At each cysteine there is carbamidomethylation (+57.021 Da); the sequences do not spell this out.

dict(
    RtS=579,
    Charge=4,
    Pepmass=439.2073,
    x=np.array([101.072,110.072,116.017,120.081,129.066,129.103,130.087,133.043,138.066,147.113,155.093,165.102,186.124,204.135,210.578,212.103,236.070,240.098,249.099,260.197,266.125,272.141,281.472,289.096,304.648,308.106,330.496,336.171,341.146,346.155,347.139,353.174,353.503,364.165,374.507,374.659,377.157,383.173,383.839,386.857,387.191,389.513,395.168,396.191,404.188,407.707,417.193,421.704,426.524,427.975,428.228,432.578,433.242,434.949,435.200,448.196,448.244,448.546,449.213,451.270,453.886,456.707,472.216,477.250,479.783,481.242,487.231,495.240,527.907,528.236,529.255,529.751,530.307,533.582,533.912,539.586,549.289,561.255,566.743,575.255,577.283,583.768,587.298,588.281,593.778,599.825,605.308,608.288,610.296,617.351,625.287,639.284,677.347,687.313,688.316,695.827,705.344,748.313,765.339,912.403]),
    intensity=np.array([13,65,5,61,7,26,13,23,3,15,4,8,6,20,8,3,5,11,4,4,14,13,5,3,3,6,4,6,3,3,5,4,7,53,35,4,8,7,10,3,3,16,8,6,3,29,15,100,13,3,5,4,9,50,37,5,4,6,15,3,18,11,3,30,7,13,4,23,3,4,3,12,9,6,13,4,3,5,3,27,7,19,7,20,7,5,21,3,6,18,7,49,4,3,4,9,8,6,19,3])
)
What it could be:
- HQEGRPHFCQICGK	secure
Matched intensity: 68%
Backbone bonds with an ion: 12 of 13
Protein: Zinc finger and BTB domain-containing protein 48 (ZBTB48, P10074)
Protein positions: 544-557
Measured neutral mass: 1752.800 Da
Stretches of unproven order: G4-R5
Fragment assignments: 101.072: immonium Q; 110.072: immonium H; 120.081: immonium F; 129.103: y1-H2O; 130.087: y1-NH3; 133.043: immonium C(cam); 147.113: y1; 186.124: y2-H2O; 204.135: y2; 249.099: b2-NH3; 266.125: b2; 281.472: b7+++; 289.096: internal CQ; 304.648: b5++; 308.106: internal FC; 330.496: b8+++; 346.155: y3-H2O; 347.139: y3-NH3; 353.174: b6++; 364.165: y3; 374.659: y6-NH3++; 377.157: b3-H2O; 383.173: y6++; 383.839: b9+++; 395.168: b3; 421.704: b7++; 426.524: b10+++; 434.949: precursor-NH3++++; 435.200: precursor-NH3++++ M+1; 448.196: y7-NH3++; 448.244: internal GRPH; 453.886: y11+++; 456.707: y7++; 477.250: y4; 495.240: b8++; 539.586: y13+++; 566.743: b9-NH3++; 575.255: b9++; 588.281: y5-NH3; 605.308: y5; 608.288: b5; 639.284: b10++; 677.347: a6; 687.313: b11-NH3++; 688.316: b6-NH3; 695.827: b11++; 705.344: b6; 748.313: y6-NH3; 765.339: y6; 912.403: y7

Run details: This sample is of Homo sapiens origin. Sample details: strain: U2OS; material: cells; method: Q Exactive HF; fraction: F5. Peptides were generated by digestion with trypsin. The fragments were produced by HCD.